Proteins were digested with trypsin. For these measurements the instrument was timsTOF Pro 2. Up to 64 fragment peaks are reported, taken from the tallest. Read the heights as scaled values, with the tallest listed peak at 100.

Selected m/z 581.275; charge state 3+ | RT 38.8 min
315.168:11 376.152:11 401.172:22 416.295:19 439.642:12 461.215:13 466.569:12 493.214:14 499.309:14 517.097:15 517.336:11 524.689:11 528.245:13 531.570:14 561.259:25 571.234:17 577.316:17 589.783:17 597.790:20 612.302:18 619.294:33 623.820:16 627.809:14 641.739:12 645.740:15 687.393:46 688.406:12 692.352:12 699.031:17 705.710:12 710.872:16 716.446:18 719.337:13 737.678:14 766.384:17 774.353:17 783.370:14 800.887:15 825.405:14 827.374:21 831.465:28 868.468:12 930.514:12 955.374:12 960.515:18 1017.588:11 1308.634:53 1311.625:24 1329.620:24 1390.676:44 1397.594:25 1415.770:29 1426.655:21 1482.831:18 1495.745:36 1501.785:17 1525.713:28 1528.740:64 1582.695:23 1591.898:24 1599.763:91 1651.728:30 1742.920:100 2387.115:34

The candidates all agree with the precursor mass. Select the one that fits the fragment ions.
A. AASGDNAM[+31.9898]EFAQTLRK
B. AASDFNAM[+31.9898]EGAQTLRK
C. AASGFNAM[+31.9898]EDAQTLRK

AASGFNAM[+31.9898]EDAQTLRK, listed as C. Match counts for b and y ions: 4 for A, 4 for B and 9 for C.

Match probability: 0.90
Labelled peaks: 1599.763 y(14); 1308.634 y(11); 619.294 b(7); 831.465 y(7); 1582.695 y(14)-NH3; 827.374 y(15)-NH3 2+; 597.790 y(10) 2+; 416.295 y(3); 960.515 y(8); 716.446 y(6); 719.337 y(12)-H2O 2+; 517.336 y(4)